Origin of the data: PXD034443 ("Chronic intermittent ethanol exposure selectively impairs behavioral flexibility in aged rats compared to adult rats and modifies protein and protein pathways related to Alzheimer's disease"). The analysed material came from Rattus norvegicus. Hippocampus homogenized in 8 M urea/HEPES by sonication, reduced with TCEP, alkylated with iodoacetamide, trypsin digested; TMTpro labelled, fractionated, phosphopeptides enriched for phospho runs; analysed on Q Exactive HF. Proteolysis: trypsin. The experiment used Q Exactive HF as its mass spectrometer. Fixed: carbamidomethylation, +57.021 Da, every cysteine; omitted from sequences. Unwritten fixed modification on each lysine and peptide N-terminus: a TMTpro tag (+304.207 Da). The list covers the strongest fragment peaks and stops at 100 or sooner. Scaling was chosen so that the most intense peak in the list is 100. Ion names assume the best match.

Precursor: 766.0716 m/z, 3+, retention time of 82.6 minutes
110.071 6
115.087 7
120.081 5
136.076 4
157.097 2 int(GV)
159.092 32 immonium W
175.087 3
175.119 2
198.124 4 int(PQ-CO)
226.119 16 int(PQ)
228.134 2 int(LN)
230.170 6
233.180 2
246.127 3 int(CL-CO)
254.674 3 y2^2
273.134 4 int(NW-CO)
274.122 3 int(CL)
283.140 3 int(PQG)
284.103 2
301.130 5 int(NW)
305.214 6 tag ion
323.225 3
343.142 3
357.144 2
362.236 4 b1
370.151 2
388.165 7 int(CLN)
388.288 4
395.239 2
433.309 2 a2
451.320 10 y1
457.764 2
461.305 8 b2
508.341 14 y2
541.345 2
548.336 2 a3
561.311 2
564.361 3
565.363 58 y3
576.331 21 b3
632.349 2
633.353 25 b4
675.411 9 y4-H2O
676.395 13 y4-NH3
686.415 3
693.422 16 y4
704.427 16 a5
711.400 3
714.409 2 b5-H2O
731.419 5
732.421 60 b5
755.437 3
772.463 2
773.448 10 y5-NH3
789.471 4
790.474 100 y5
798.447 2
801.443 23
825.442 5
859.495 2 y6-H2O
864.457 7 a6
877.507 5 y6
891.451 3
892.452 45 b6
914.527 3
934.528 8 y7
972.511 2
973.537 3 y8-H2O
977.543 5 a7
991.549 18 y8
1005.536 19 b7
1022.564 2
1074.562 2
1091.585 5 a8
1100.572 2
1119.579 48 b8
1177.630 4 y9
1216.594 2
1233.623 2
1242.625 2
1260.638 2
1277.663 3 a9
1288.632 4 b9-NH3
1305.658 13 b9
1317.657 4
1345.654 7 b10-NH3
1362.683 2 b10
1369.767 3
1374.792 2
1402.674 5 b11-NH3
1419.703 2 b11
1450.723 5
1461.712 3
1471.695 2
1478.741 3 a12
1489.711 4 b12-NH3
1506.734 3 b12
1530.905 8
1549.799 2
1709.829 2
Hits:
* GVDGVCLNWGGSPQGGK (high)
Calculated mass: 2295.1927 Da | Explained intensity: 80% | Protein: Pre-B-cell leukemia transcription factor-interacting protein 1 (Pbxip1, A2VD12) | Measured neutral mass: 2295.193 Da | Order taken from the database: none